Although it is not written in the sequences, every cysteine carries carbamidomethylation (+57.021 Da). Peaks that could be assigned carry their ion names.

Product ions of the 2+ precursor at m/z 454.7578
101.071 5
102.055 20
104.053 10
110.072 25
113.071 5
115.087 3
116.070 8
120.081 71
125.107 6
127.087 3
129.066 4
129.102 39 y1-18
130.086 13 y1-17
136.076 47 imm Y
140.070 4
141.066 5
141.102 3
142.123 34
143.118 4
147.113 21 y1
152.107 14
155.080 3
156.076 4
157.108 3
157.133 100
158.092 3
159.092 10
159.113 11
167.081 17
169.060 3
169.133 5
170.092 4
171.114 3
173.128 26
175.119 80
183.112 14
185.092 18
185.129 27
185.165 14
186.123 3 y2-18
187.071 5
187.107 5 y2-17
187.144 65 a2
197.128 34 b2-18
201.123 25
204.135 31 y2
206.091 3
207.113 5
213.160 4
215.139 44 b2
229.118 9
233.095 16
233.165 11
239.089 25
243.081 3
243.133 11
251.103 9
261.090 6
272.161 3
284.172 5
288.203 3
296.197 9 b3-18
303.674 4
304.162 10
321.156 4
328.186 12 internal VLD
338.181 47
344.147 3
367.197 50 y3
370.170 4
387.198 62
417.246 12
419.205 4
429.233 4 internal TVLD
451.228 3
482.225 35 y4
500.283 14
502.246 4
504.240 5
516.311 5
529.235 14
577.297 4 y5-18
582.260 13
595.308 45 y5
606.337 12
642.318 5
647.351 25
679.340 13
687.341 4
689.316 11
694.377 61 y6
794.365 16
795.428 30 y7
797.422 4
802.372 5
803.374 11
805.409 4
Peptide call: LTVLDYGK - 99%
Modified residues: none | Calculated monoisotopic mass: 907.5015 Da

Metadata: For digestion, trypsin was used. For these measurements the instrument was Q Exactive HF and fragmentation was done by HCD.